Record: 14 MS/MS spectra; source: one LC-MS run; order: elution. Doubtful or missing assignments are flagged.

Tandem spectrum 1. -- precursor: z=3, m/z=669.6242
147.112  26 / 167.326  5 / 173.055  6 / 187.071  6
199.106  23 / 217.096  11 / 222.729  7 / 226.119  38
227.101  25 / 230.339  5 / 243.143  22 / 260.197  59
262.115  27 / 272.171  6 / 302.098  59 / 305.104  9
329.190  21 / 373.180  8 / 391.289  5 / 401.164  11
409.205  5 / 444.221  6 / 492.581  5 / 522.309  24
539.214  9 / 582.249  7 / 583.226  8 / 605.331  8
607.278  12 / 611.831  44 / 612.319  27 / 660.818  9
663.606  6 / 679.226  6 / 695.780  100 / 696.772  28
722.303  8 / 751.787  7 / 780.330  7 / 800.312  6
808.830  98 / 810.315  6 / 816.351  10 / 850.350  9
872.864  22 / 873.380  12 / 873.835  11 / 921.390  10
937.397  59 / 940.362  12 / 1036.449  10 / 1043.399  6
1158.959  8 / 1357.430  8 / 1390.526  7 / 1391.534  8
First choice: FNKPEPESHC[Carbamidomethyl]NMC[Carbamidomethyl]DLK at M+1 (prob. 99%)
Ions assigned:
m/z 147.112: y1
m/z 199.106: internal PE-CO
m/z 227.101: internal PE
m/z 243.143: internal NK
m/z 260.197: y2
m/z 262.115: b2
m/z 373.180: b3-NH3
m/z 539.214: y8²⁺
m/z 582.249: y14³⁺
m/z 663.606: prec-NH3³⁺
m/z 695.780: y11²⁺
m/z 751.787: y12-NH3²⁺
m/z 780.330: y6
m/z 800.312: y13-NH3²⁺
m/z 808.830: y13²⁺
m/z 872.864: y14²⁺
m/z 873.835: b14²⁺
m/z 921.390: b15-H2O²⁺
m/z 940.362: y7
m/z 1390.526: y11
m/z 1391.534: y11+i

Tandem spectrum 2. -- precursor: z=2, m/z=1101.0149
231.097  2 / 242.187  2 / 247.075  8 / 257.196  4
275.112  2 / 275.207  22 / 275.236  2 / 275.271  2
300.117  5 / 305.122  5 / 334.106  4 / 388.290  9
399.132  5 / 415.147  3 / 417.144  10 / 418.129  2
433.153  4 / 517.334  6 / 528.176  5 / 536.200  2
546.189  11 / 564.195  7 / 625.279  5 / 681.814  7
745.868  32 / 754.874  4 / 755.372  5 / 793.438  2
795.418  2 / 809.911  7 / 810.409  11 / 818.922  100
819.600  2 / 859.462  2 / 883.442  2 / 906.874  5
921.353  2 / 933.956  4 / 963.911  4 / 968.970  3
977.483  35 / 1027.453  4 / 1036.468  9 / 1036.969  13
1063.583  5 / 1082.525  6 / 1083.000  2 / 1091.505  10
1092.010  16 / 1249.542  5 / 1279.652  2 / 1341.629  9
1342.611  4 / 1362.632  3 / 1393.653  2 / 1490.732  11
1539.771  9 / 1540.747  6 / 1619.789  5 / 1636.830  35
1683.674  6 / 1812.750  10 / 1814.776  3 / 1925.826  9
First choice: MDSTEPPYSENRFEEIKK at M+1 (prob. 99%)
Ions assigned:
m/z 231.097: internal TE
m/z 242.187: internal IK
m/z 247.075: b2
m/z 257.196: y2-H2O
m/z 275.207: y2
m/z 334.106: b3
m/z 388.290: y3
m/z 417.144: b4-H2O
m/z 433.153: internal DSTE
m/z 517.334: y4
m/z 536.200: a5
m/z 546.189: b5-H2O
m/z 564.195: b5
m/z 793.438: y6
m/z 809.911: y13-H2O²⁺
m/z 810.409: y13-NH3²⁺
m/z 818.922: y13²⁺
m/z 883.442: y14²⁺
m/z 906.874: b15²⁺
m/z 921.353: b8
m/z 933.956: y15²⁺
m/z 968.970: y16-NH3²⁺
m/z 977.483: y16²⁺
m/z 1027.453: b17²⁺
m/z 1063.583: y8
m/z 1091.505: prec-H2O²⁺
m/z 1092.010: prec-NH3²⁺
m/z 1279.652: y10
m/z 1539.771: y12
m/z 1619.789: y13-NH3
m/z 1636.830: y13
m/z 1683.674: b14
m/z 1812.750: b15
m/z 1925.826: b16

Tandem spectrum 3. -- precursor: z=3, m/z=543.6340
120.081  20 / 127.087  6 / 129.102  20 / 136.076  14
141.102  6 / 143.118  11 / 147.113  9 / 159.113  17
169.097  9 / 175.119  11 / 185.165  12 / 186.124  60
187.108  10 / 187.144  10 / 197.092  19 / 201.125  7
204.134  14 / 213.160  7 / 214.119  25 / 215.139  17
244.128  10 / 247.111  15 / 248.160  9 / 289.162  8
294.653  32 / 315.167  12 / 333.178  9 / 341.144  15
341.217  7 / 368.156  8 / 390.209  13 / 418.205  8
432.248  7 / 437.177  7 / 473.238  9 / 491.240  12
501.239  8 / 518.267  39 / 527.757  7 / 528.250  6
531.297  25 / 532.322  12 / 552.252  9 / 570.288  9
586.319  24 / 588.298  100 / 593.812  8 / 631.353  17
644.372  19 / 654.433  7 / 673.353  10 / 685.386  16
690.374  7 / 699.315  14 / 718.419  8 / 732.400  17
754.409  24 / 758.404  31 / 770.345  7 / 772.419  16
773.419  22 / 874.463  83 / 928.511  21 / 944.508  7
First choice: GTKGD[Methyl]LVSVGLPGGETK (prob. 65%); GTK[Methyl]GDLVSVGLPGGETK (prob. 25%)
These differ only in where the modification sits.
Ions assigned (best match):
m/z 129.102: y1-H2O
m/z 147.113: y1
m/z 244.128: internal SVG
m/z 248.160: y2
m/z 294.653: y6²⁺
m/z 315.167: internal KGD[Methyl]
m/z 341.144: internal PGGE
m/z 473.238: b5
m/z 491.240: y5
m/z 570.288: y6-H2O
m/z 586.319: b6
m/z 588.298: y6
m/z 685.386: b7
m/z 754.409: b8-H2O
m/z 758.404: y8
m/z 772.419: b8
m/z 928.511: b10
m/z 944.508: y10

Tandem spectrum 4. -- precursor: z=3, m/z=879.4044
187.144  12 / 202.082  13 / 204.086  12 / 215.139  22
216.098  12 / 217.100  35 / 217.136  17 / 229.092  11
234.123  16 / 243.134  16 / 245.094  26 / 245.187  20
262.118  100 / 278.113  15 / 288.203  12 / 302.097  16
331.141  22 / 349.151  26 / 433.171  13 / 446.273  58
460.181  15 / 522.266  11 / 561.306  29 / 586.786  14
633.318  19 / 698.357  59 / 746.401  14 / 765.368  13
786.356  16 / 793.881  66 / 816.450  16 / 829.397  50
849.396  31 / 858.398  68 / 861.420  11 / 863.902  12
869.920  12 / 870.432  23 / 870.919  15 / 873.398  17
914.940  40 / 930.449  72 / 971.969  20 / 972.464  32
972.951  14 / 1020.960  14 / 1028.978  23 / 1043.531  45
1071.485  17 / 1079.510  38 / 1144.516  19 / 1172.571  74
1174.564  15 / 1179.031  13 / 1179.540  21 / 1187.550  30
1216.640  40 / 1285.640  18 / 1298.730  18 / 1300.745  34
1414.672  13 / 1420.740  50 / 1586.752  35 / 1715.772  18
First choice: FNSETNNLEGDEIELTMHDGTIR at M+1 (prob. 99%)
Ions assigned:
m/z 187.144: internal LT-CO
m/z 202.082: internal NS
m/z 215.139: internal LT
m/z 216.098: internal TN
m/z 229.092: internal NN
m/z 234.123: a2
m/z 243.134: internal LE
m/z 245.094: b2-NH3
m/z 262.118: b2
m/z 288.203: y2
m/z 302.097: internal EGD
m/z 331.141: b3-H2O
m/z 349.151: b3
m/z 446.273: y4
m/z 460.181: b4-H2O
m/z 522.266: y9²⁺
m/z 561.306: y5
m/z 586.786: y10²⁺
m/z 698.357: y6
m/z 765.368: y13²⁺
m/z 793.881: y14²⁺
m/z 829.397: y7
m/z 849.396: y15-H2O²⁺
m/z 858.398: y15²⁺
m/z 873.398: prec-NH3³⁺
m/z 914.940: y16²⁺
m/z 930.449: y8
m/z 971.969: y17²⁺
m/z 972.464: y17²⁺+i
m/z 1028.978: y18²⁺
m/z 1043.531: y9
m/z 1079.510: y19²⁺
m/z 1172.571: y10
m/z 1179.031: y21-NH3²⁺
m/z 1179.540: y21-NH3²⁺+i
m/z 1187.550: y21²⁺
m/z 1285.640: y11
m/z 1586.752: y14
m/z 1715.772: y15

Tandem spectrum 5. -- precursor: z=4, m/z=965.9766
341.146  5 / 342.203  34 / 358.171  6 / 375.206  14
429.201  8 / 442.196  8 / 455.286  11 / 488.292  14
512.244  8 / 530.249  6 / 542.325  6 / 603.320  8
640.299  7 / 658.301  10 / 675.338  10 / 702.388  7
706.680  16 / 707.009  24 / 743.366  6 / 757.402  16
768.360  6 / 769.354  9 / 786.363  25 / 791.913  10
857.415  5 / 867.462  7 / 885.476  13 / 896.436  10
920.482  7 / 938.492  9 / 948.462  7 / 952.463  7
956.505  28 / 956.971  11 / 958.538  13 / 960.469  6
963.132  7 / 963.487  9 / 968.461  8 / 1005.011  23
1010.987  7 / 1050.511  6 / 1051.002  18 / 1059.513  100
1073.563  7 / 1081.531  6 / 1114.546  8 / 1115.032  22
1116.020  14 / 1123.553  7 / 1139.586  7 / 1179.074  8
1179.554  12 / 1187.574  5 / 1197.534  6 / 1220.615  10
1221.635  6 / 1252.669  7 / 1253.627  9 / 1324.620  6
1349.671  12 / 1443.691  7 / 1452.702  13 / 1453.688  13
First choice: LVELSTGGGAAPTTETQQPTQDNNVEFDQKVDIMPK at M+2 (prob. 98%)
Ions assigned:
m/z 342.203: b3
m/z 358.171: internal TQQ
m/z 375.206: y3
m/z 429.201: internal PTTE
m/z 442.196: internal PTQD
m/z 455.286: b4
m/z 488.292: y4
m/z 530.249: internal PTTET
m/z 542.325: b5
m/z 603.320: y5
m/z 658.301: internal PTTETQ
m/z 675.338: y11²⁺
m/z 702.388: y6
m/z 706.680: y18³⁺
m/z 707.009: y18³⁺+i
m/z 757.402: b8
m/z 867.462: b10-H2O
m/z 885.476: b10
m/z 896.436: y15²⁺
m/z 938.492: b11-H2O
m/z 956.505: b11
m/z 958.538: y8
m/z 960.469: y16²⁺
m/z 968.461: y25³⁺
m/z 1010.987: y17²⁺
m/z 1050.511: y18-H2O²⁺
m/z 1051.002: y18-NH3²⁺
m/z 1059.513: y18²⁺
m/z 1073.563: y9
m/z 1114.546: y19-H2O²⁺
m/z 1115.032: y19-NH3²⁺
m/z 1123.553: y19²⁺
m/z 1179.074: y20-NH3²⁺
m/z 1187.574: y20²⁺
m/z 1220.615: y10
m/z 1349.671: y11
m/z 1443.691: y25-NH3²⁺

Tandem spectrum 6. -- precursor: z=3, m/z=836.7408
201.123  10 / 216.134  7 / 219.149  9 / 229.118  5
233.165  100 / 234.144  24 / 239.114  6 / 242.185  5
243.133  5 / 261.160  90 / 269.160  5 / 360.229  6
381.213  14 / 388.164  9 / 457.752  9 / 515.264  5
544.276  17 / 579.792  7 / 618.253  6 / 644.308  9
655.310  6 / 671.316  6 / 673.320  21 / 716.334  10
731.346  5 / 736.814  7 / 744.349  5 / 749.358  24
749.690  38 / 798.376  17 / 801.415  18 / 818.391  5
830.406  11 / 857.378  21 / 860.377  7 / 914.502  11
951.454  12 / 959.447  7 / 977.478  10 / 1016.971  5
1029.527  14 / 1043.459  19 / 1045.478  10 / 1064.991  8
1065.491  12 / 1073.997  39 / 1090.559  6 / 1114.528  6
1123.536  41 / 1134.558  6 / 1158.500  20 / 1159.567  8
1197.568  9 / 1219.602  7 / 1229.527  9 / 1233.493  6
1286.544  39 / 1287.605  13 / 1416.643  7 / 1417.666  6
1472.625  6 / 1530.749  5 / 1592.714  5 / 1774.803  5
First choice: LFVGGMKEDLEEEDLKEYFSK at M+2 (prob. 99%)
Ions assigned:
m/z 201.123: internal DL-CO
m/z 216.134: y2-H2O
m/z 229.118: internal DL
m/z 233.165: a2
m/z 234.144: y2
m/z 242.185: internal LK
m/z 243.133: internal LE
m/z 261.160: b2
m/z 360.229: b3
m/z 381.213: y3
m/z 457.752: y7²⁺
m/z 515.264: y8²⁺
m/z 544.276: y4
m/z 579.792: y9²⁺
m/z 644.308: y10²⁺
m/z 655.310: y5-H2O
m/z 673.320: y5
m/z 716.334: y18³⁺
m/z 749.358: y19³⁺
m/z 749.690: y19³⁺+i
m/z 798.376: y20³⁺
m/z 801.415: y6
m/z 830.406: prec-NH3³⁺
m/z 914.502: y7
m/z 951.454: y15²⁺
m/z 977.478: b9
m/z 1016.971: y16²⁺
m/z 1029.527: y8
m/z 1045.478: y17²⁺
m/z 1064.991: y18-H2O²⁺
m/z 1065.491: y18-NH3²⁺
m/z 1073.997: y18²⁺
m/z 1090.559: b10
m/z 1114.528: y19-H2O²⁺
m/z 1123.536: y19²⁺
m/z 1219.602: b11
m/z 1287.605: y10
m/z 1416.643: y11
m/z 1592.714: b14

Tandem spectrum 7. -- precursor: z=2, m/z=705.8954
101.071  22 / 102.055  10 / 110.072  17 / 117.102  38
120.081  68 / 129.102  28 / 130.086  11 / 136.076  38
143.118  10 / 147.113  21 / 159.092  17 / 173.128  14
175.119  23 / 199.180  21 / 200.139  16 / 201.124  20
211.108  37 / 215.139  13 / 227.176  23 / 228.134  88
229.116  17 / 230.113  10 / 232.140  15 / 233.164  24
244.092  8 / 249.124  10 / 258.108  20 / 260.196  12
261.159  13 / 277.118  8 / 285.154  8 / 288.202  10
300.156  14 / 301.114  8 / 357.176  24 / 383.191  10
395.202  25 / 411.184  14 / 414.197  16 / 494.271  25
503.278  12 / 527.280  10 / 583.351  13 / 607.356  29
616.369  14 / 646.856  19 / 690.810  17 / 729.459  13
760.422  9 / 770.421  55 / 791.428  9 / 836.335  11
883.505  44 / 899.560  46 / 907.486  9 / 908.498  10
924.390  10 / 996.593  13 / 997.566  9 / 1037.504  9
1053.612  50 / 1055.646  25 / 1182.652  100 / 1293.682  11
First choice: VQEGLLYLVYGR at M+1 (prob. 99%)
Ions assigned:
m/z 101.071: imm(Q)
m/z 102.055: imm(E)
m/z 136.076: imm(Y)
m/z 175.119: y1
m/z 199.180: internal LL-CO
m/z 200.139: a2
m/z 211.108: b2-NH3
m/z 227.176: internal LL
m/z 228.134: b2
m/z 230.113: internal QE-CO
m/z 232.140: y2
m/z 258.108: internal QE
m/z 300.156: internal EGL
m/z 357.176: b3
m/z 395.202: y3
m/z 414.197: b4
m/z 494.271: y4
m/z 527.280: b5
m/z 607.356: y5
m/z 646.856: y11-H2O²⁺
m/z 770.421: y6
m/z 883.505: y7
m/z 996.593: y8
m/z 997.566: b9-H2O
m/z 1053.612: y9
m/z 1182.652: y10
m/z 1293.682: y11-NH3

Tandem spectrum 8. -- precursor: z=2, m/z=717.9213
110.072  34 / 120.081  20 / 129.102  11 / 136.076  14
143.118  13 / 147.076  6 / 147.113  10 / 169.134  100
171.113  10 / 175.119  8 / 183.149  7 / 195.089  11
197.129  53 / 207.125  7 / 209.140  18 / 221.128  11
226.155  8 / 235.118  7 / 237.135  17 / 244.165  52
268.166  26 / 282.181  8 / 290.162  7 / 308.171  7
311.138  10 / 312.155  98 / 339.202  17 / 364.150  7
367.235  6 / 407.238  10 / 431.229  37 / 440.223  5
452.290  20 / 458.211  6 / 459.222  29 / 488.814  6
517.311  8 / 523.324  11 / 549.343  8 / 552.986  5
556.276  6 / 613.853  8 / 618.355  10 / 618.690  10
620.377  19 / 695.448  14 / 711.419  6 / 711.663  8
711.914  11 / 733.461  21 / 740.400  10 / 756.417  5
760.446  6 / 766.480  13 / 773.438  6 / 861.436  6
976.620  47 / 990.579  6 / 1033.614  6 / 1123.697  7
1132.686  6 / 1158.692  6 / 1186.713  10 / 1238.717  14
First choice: PVDFPIAPAVAIPK (prob. 99%)
Ions assigned:
m/z 120.081: imm(F)
m/z 129.102: y1-H2O
m/z 143.118: internal AV-CO
m/z 147.113: y1
m/z 169.134: a2
m/z 171.113: internal AV
m/z 197.129: b2
m/z 226.155: y2-H2O
m/z 244.165: y2
m/z 268.166: internal PAV
m/z 282.181: internal PIA
m/z 312.155: b3
m/z 339.202: internal APAV
m/z 431.229: a4
m/z 452.290: internal PAVAI
m/z 459.222: b4
m/z 488.814: y10²⁺
m/z 549.343: internal PIAPAV
m/z 556.276: b5
m/z 695.448: y7
m/z 740.400: b7
m/z 766.480: y8
m/z 976.620: y10
m/z 1123.697: y11
m/z 1238.717: y12

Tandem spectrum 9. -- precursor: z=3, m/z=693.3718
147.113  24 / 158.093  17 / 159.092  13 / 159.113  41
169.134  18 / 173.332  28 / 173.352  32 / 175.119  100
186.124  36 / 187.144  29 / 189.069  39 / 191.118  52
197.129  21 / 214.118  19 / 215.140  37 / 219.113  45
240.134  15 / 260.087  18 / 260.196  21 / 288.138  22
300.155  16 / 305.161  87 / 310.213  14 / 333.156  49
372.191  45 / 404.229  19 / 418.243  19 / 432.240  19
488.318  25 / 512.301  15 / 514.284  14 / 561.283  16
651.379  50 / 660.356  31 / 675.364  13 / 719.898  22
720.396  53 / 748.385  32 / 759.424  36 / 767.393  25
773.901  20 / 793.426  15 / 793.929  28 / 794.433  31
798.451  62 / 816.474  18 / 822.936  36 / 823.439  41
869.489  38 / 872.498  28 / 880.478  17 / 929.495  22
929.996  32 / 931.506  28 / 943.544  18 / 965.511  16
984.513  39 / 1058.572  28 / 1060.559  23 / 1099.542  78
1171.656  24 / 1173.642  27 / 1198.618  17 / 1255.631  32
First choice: FANVVDEKLEDTINEVIK at M+2 (prob. 99%)
Ions assigned:
m/z 147.113: y1
m/z 191.118: a2
m/z 219.113: b2
m/z 260.196: y2
m/z 305.161: a3
m/z 333.156: b3
m/z 651.379: y11²⁺
m/z 816.474: y7
m/z 822.936: y14²⁺
m/z 823.439: y14²⁺+i
m/z 929.495: y16²⁺
m/z 929.996: y16²⁺+i
m/z 931.506: y8
m/z 965.511: b17²⁺
m/z 1060.559: y9
m/z 1173.642: y10

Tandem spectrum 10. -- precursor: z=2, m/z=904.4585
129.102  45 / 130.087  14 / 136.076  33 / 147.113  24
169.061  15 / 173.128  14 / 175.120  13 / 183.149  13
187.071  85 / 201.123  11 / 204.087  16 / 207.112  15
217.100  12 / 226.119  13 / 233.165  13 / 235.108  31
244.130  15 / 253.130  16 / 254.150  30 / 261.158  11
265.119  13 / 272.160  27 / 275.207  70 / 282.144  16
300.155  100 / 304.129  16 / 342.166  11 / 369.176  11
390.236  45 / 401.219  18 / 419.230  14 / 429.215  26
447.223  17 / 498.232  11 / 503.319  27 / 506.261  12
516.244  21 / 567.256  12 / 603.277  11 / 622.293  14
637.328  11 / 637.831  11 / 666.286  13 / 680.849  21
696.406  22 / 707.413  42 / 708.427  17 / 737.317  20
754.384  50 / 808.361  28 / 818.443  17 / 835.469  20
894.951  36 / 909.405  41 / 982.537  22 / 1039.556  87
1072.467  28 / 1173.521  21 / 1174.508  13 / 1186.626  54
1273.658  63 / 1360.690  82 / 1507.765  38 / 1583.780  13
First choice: EGIFSSFGFQGFIDKK at M+1 (prob. 99%)
Ions assigned:
m/z 129.102: y1-H2O
m/z 130.087: y1-NH3
m/z 147.113: y1
m/z 169.061: b2-H2O
m/z 187.071: b2
m/z 207.112: internal FS-CO
m/z 233.165: internal IF-CO
m/z 235.108: internal FS
m/z 244.130: internal DK
m/z 261.158: internal IF
m/z 272.160: a3
m/z 275.207: y2
m/z 282.144: b3-H2O
m/z 300.155: b3
m/z 390.236: y3
m/z 419.230: a4
m/z 429.215: b4-H2O
m/z 447.223: b4
m/z 503.319: y4
m/z 516.244: b5-H2O
m/z 603.277: b6-H2O
m/z 637.328: y11²⁺
m/z 637.831: y11²⁺+i
m/z 680.849: y12²⁺
m/z 707.413: y6
m/z 754.384: y13²⁺
m/z 818.443: y7-NH3
m/z 835.469: y7
m/z 894.951: prec-H2O²⁺
m/z 982.537: y8
m/z 1039.556: y9
m/z 1186.626: y10
m/z 1273.658: y11
m/z 1360.690: y12
m/z 1507.765: y13

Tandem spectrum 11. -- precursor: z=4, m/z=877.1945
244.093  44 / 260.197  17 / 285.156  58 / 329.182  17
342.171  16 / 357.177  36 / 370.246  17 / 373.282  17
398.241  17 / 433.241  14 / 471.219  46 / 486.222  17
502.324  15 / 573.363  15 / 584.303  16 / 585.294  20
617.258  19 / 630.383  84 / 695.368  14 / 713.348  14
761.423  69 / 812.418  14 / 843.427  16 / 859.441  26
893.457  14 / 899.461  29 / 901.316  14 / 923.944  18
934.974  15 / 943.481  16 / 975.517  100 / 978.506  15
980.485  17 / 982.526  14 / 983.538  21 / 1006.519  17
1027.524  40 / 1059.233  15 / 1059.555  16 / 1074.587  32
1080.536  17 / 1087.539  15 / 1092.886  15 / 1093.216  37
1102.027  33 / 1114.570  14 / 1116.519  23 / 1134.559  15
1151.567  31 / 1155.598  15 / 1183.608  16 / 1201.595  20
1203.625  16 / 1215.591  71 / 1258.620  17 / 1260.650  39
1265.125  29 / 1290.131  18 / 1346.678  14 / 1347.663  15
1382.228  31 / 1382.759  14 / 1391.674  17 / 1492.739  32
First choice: NINEIEVLNAAQHDIHTVTMGEVVDMGAELIK at M+2 (prob. 99%)
Ions assigned:
m/z 244.093: internal NE
m/z 260.197: y2
m/z 357.177: internal INE
m/z 373.282: y3
m/z 398.241: internal VLNA
m/z 471.219: b4
m/z 486.222: internal NEIE
m/z 502.324: y4
m/z 573.363: y5
m/z 584.303: b5
m/z 630.383: y6
m/z 713.348: b6
m/z 761.423: y7
m/z 812.418: b7
m/z 975.517: y9
m/z 1006.519: b18²⁺
m/z 1074.587: y10
m/z 1092.886: y30³⁺
m/z 1093.216: y30³⁺+i
m/z 1203.625: y11
m/z 1215.591: b22²⁺
m/z 1260.650: y12
m/z 1265.125: b23²⁺
m/z 1290.131: y24²⁺
m/z 1346.678: y25²⁺
m/z 1492.739: y14

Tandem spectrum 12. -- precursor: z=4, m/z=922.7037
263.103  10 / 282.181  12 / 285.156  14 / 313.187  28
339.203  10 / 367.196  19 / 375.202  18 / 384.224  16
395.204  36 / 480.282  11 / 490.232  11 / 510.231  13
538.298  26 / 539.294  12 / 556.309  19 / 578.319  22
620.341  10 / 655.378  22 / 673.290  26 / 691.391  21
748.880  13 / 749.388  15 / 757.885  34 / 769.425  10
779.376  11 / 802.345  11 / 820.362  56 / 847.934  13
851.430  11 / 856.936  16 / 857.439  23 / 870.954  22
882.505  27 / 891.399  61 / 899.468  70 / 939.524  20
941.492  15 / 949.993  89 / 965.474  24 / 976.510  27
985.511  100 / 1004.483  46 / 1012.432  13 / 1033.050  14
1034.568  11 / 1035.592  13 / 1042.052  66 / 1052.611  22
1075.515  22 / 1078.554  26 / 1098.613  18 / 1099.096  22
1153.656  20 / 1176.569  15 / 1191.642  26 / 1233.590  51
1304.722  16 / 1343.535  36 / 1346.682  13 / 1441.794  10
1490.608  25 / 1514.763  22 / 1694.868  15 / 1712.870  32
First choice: NIFDSSSNFDTDFLLATGGNGAHLLLNC[Carbamidomethyl]LSGSSLK at M+2 (prob. 99%)
Ions assigned:
m/z 263.103: internal FD
m/z 375.202: b3
m/z 490.232: b4
m/z 578.319: y6
m/z 691.391: y7
m/z 851.430: y8
m/z 870.954: y17²⁺
m/z 899.468: y18²⁺
m/z 941.492: y19-NH3²⁺
m/z 949.993: y19²⁺
m/z 965.474: y9
m/z 976.510: y20-H2O²⁺
m/z 985.511: y20²⁺
m/z 1012.432: b9
m/z 1033.050: y21-H2O²⁺
m/z 1042.052: y21²⁺
m/z 1078.554: y10
m/z 1191.642: y11
m/z 1304.722: y12
m/z 1343.535: b12
m/z 1441.794: y13
m/z 1490.608: b13

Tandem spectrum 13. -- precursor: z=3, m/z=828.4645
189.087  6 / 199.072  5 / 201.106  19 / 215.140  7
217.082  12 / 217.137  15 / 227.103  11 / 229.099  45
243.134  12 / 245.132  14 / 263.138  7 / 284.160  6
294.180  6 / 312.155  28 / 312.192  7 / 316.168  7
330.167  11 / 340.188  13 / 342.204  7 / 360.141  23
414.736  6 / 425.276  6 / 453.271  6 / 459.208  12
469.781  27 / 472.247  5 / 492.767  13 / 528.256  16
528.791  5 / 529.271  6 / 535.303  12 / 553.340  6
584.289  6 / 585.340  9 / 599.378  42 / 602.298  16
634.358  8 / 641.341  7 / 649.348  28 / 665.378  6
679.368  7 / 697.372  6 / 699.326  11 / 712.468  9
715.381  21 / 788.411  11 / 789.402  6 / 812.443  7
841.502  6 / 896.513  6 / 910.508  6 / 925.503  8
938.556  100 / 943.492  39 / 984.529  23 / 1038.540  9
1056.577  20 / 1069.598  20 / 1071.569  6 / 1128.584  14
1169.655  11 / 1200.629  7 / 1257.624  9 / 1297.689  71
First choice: TLSILGLENTETRKPEPTTPKR at M+2 (prob. 35%)
Ions assigned:
m/z 215.140: b2
m/z 284.160: b3-H2O
m/z 414.736: y7²⁺
m/z 585.340: y5-NH3
m/z 925.503: y8

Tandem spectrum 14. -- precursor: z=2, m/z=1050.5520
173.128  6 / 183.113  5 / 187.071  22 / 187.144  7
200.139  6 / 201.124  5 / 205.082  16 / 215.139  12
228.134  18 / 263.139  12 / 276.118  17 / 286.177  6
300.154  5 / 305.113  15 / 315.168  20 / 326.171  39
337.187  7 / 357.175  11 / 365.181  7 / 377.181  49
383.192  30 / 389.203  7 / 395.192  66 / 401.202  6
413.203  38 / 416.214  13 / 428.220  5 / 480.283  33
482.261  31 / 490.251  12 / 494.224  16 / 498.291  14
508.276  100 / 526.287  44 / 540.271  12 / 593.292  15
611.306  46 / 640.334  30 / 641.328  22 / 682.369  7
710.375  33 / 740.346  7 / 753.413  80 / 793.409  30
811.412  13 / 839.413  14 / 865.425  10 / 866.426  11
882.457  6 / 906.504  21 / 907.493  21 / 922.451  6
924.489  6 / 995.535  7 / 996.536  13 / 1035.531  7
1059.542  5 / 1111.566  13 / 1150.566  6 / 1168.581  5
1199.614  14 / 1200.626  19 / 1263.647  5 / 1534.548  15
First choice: QITSINIEPGVEVEVTIADA at M+2 (prob. 90%)
Ions assigned:
m/z 187.071: y2-H2O
m/z 205.082: y2
m/z 276.118: y3
m/z 286.177: internal TIA
m/z 300.154: internal IAD
m/z 315.168: internal SIN
m/z 326.171: b3-NH3
m/z 357.175: internal NIE
m/z 383.192: internal EPGV
m/z 389.203: y4
m/z 401.202: internal TIAD
m/z 413.203: b4-NH3
m/z 416.214: internal TSIN
m/z 482.261: internal PGVEV
m/z 490.251: y5
m/z 526.287: b5-NH3
m/z 611.306: internal PGVEVE
m/z 640.334: b6-NH3
m/z 753.413: b7-NH3
m/z 882.457: b8-NH3
m/z 996.536: b9
m/z 1199.614: y12
m/z 1200.626: y12+i
m/z 1263.647: b12-H2O

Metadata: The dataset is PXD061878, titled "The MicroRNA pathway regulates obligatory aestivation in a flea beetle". Organism of origin: Psylliodes chrysocephalus. Sample conditions: material: whole body, adult females (pool of 4). The proteins underwent trypsin digestion. Fragmentation was carried out by HCD, with Q Exactive as the instrument.